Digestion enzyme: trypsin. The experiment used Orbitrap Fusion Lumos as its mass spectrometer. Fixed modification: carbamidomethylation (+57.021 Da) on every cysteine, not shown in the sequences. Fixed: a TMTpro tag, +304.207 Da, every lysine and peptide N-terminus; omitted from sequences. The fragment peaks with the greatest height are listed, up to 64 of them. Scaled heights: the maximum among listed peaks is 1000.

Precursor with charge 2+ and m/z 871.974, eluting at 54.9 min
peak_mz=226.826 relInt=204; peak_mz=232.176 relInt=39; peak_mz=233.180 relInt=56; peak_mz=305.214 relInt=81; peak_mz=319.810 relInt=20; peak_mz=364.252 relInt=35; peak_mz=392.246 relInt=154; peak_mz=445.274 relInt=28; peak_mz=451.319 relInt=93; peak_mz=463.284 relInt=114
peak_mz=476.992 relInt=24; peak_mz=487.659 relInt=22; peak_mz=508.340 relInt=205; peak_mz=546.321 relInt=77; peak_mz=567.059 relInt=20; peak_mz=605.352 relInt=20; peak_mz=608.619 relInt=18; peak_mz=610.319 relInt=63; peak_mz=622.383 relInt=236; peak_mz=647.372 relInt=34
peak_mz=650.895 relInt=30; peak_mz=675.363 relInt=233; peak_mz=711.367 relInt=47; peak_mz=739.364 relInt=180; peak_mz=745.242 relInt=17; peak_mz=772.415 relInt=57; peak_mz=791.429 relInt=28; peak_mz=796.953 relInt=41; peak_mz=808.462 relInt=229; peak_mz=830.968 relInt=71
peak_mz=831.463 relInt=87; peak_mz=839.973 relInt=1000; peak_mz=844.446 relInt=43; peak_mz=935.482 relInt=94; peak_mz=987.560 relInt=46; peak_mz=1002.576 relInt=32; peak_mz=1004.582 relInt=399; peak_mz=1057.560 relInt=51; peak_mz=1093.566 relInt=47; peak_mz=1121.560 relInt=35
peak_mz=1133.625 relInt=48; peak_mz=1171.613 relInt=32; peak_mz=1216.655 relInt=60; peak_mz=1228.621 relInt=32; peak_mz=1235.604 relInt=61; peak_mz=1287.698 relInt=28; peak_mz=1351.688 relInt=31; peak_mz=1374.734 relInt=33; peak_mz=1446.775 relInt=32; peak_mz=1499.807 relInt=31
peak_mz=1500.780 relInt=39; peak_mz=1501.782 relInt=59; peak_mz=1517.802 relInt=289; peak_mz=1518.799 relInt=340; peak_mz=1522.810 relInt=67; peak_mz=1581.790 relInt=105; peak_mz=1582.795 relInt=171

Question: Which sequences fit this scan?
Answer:
  SAM[+15.9949]EPVWNGK (very high, 99%)

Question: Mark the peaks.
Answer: 451.319 y1 | 508.340 y2 | 622.383 y3 | 808.462 y4 | 1004.582 y6 | 1133.625 y7 | 1351.688 y9 | 392.246 b1 | 463.284 b2 | 610.319 b3 | 739.364 b4 | 935.482 b6 | 1121.560 b7 | 1235.604 b8 | 605.352 y3-NH3 | 791.429 y4-NH3 | 987.560 y6-NH3 | 1216.655 y8-CH4SO | 1287.698 y9-CH4SO | 445.274 b2-H2O | 546.321 b3-CH4SO | 675.363 b4-CH4SO | 772.415 b5-CH4SO | 1057.560 b7-CH4SO | 1171.613 b8-CH4SO | 1228.621 b9-CH4SO | 364.252 a1 | 711.367 a4 | 1093.566 a7 | 839.973 precursor-CH4SO^2 | 305.214 intact tag

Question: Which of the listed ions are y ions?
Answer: y1, y2, y3, y4, y6, y7 and y9.